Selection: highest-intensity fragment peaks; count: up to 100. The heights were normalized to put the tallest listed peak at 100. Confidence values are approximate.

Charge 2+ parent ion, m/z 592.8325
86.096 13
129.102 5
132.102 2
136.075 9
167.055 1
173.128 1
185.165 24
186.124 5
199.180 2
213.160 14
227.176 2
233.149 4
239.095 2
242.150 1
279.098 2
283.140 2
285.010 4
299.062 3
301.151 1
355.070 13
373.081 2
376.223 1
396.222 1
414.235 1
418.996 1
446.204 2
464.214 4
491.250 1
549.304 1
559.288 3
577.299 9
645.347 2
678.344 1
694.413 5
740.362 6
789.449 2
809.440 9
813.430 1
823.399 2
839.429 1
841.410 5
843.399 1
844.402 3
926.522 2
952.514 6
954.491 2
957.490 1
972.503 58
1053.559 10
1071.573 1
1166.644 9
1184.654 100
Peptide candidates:
- LVYDGKIYTL: fair
- LVYDAVKYTL: speculative
Measured neutral mass: 1183.650 Da
Peak identities, assuming the first:
* 1184.654 = p
* 972.503 = y8
* 185.165 = a2
* 213.160 = b2
* 86.096 = L/I immonium
* 1053.559 = b9
* 136.075 = Y immonium
* 809.440 = y7
* 952.514 = b8
* 694.413 = y6
* 186.124 = internal GK
* 233.149 = y2
* 464.214 = internal YDGK
* 954.491 = y8-18
* 132.102 = y1
* 789.449 = b7
* 279.098 = internal YD
* 414.235 = internal DGKI
* 1071.573 = y9
* 301.151 = internal DGK
* 376.223 = b3
* 491.250 = b4
* 396.222 = y7-18^2+

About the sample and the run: In terms of species, the sample is from Homo sapiens. Sample details: run type: fraction series; strain: SK-N-MC expressing HLA-A*02:01; material: cells; health: Ewing sarcoma; treatment: untreated; extract: HLA class I peptides (bb7.2 immunoprecipitation); fraction: 5. The peptides were measured without protease digestion. Acquired on Orbitrap Fusion.